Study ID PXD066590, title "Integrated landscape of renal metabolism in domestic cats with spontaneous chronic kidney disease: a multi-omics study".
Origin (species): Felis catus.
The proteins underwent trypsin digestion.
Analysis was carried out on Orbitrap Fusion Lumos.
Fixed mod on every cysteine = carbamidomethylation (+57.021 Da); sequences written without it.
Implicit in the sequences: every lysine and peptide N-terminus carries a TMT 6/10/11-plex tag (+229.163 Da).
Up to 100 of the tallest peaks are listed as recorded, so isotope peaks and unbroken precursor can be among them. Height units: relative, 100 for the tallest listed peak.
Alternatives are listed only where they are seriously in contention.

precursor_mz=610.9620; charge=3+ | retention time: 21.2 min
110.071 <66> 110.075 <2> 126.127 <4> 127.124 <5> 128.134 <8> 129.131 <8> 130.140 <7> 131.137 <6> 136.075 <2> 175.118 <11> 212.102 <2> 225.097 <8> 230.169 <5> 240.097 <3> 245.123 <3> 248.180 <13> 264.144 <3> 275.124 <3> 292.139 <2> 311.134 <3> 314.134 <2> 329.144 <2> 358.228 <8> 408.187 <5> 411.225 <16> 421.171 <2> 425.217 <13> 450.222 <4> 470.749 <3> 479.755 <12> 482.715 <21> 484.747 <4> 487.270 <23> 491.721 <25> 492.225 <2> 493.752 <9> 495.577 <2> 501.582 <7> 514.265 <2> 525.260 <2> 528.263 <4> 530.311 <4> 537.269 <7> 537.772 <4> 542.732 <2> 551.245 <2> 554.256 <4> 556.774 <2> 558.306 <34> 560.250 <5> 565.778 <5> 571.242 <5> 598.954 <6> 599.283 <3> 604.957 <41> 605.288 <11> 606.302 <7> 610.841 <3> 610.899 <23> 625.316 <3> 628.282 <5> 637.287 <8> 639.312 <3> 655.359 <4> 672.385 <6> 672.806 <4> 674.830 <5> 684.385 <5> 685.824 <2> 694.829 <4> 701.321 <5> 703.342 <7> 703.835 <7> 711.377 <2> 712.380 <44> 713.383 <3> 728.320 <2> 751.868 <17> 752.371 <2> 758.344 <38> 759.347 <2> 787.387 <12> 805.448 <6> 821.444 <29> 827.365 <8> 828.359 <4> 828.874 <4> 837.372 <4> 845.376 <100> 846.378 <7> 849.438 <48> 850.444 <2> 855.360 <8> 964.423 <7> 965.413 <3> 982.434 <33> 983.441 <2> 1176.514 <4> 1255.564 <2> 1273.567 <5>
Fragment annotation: imm. H = 110.071, reporter ion = 126.127, reporter ion = 127.124, reporter ion = 128.134, reporter ion = 129.131, reporter ion = 130.140, reporter ion = 131.137, imm. Y = 136.075, y1 = 175.118, int(HS) = 225.097, cleaved tag = 230.169, y2-NH3 = 245.123, int(HH) = 275.124, int(PGH) = 292.139, b1 = 358.228, y3-NH3 = 408.187, int(SGFE) = 421.171, y3 = 425.217, y8-H2O++ = 482.715, b7-H2O++ = 484.747, b2 = 487.270, y8++ = 491.721, y8++ isotope = 492.225, b7++ = 493.752, b8-H2O++ = 528.263, a3 = 530.311, b8++ = 537.269, b8++ isotope = 537.772, y9-H2O++ = 551.245, y4 = 554.256, b9-H2O++ = 556.774, b3 = 558.306, y9++ = 560.250, b9++ = 565.778, parent-H2O+++ = 604.957, parent-H2O+++ isotope = 605.288, y11-H2O++ = 628.282, y11++ = 637.287, b10++ = 639.312, b4 = 655.359, y12++ = 672.806, a5 = 684.385, b11-H2O++ = 694.829, y5 = 701.321, b11++ = 703.835, b5 = 712.380, b5 isotope = 713.383, y13-H2O++ = 728.320, y6 = 758.344, y6 isotope = 759.347, a6 = 821.444, y7-H2O = 827.365, b13++ = 828.874, y7 = 845.376, y7 isotope = 846.378, b6 = 849.438, b6 isotope = 850.444, y8-H2O = 964.423, y8-NH3 = 965.413, y8 = 982.434, y8 isotope = 983.441, y10 = 1176.514, y11-H2O = 1255.564, y11 = 1273.567
Best match: QEAPGHHSGFEYSR
P(correct): 99%
Other possibilities: none in contention
Elemental formula: C77[13C]4H116N23[15N]O25
Error: -0.3 ppm
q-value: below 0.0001
From protein: Cystathionine gamma-lyase (CTH, A0ABI7Y2U1)
Protein positions: 49-62
Observed mass: 1829.864 Da
Residues whose order the peaks leave open: Y12-S13